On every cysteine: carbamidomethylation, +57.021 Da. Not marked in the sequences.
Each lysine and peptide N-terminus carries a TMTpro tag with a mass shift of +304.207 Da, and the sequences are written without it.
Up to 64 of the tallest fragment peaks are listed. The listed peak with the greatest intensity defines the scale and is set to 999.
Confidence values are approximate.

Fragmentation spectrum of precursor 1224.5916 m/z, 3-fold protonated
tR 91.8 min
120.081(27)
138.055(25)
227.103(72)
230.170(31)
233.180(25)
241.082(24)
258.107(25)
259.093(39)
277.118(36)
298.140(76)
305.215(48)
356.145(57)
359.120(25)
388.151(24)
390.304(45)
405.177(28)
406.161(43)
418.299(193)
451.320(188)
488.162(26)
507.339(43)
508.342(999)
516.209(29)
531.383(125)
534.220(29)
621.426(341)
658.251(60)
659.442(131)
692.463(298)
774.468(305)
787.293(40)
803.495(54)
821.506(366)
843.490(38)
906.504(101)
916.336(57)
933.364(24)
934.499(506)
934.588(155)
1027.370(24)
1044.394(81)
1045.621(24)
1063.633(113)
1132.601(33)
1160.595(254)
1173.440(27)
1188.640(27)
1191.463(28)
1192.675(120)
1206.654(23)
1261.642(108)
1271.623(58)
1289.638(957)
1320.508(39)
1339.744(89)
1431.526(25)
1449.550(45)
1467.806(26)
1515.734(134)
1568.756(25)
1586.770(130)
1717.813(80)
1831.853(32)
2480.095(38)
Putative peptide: ILQDCPEEPEAMNDEEQFEEIEAIGK (high, 99%)
PTMs: only the fixed ones
Formula: C145[13C]14H249N33[15N]4O57S2
Calculated monoisotopic mass: 3670.7516 Da
Precursor error: +0.4 ppm
Share of listed intensity explained: 91%
Backbone bonds with an ion: 21 of 25
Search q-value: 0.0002
Protein: SEC14 domain and spectrin repeat-containing protein 1 (Sestd1, B5DFL9)
Residues: 614-639
Observed mass: 3670.753 Da
Residues whose order the peaks leave open: P6-E7, P9-E10, D14-E16
Interpreted peaks: y2 = 508.342 | b8 = 1289.638 | b5 = 934.499 | y5 = 821.506 | y3 = 621.426 | b4 = 774.468 | y4 = 692.463 | b7 = 1160.595 | b1 = 418.299 | y1 = 451.320 | y6 = 934.588 | b10 = 1515.734 | b3 = 659.442 | b11 = 1586.770 | b2 = 531.383 | y8 = 1192.675 | y7 = 1063.633 | a8 = 1261.642 | a5 = 906.504 | y9 = 1339.744 | b12 = 1717.813 | internal PEA = 298.140 | internal PE = 227.103 | internal PEAMND = 658.251 | b8-H2O = 1271.623 | internal PEE = 356.145 | y5-H2O = 803.495 | whole tag = 305.215 | a1 = 390.304 | internal FEE = 406.161 | internal EE = 259.093 | b18 = 2480.095 | internal FE = 277.118 | a7 = 1132.601 | b13 = 1831.853 | internal EEQF = 534.220 | internal EQF = 405.177 | imm. F = 120.081 | internal NDEE = 488.162 | y10 = 1467.806 | internal NDE = 359.120 | internal EQ = 258.107 | b11-H2O = 1568.756 | internal EE-H2O = 241.082 | y7-H2O = 1045.621 | internal FEE-H2O = 388.151

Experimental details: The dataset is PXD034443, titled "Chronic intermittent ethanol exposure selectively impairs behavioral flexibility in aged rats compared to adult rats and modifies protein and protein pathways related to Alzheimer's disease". Organism of origin: Rattus norvegicus. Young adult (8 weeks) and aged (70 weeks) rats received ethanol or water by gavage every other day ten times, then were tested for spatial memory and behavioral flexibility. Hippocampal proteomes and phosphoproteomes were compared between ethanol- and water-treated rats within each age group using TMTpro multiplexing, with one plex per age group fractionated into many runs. Sample details: material: hippocampus; time: aged (70 weeks old at start); tmt mix: ethanol gavage and water gavage rats; fraction: 9. The digesting enzyme was trypsin. MS/MS acquired on Q Exactive HF.